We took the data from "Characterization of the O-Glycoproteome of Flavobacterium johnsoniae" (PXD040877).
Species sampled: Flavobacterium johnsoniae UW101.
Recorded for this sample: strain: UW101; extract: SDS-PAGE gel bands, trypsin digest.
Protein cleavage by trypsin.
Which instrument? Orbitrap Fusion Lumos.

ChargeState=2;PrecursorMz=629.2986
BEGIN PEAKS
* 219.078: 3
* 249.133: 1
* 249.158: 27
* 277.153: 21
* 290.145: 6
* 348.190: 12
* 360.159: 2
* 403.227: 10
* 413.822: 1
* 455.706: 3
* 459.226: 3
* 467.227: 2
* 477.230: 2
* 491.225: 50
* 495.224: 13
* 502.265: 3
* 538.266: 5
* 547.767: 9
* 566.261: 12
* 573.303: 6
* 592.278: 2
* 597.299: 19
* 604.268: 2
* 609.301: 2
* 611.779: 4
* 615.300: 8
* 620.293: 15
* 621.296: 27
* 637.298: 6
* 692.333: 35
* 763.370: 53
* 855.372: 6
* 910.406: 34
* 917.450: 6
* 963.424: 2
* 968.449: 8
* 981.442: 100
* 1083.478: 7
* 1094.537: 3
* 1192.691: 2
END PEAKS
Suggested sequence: YLAM(ox)AAW(diox)LDR - 0.90
Calculated mass: 1256.5860 Da
Precursor error: -2.6 ppm
Backbone bonds with an ion: 9 of 9
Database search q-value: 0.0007
Protein's organism: Flavobacterium johnsoniae
Neutral mass: 1256.583 Da
Fragment matches:
290.145: y(2)
403.227: y(3)
621.296: y(4)
692.333: y(5)
763.370: y(6)
910.406: y(7)
455.706: y(7)²⁺
981.442: y(8)
491.225: y(8)²⁺
547.767: y(9)²⁺
277.153: b(2)
348.190: b(3)
495.224: b(4)
566.261: b(5)
637.298: b(6)
855.372: b(7)
968.449: b(8)
1083.478: b(9)
604.268: y(4)-NH3
917.450: y(8)-CH4SO
963.424: y(8)-H2O
459.226: y(8)-CH4SO²⁺
502.265: b(5)-CH4SO
573.303: b(6)-CH4SO
249.158: a(2)
467.227: a(4)
538.266: a(5)
609.301: a(6)
597.299: prec-CH4SO²⁺
620.293: prec-H2O²⁺
219.078: internal AM(ox)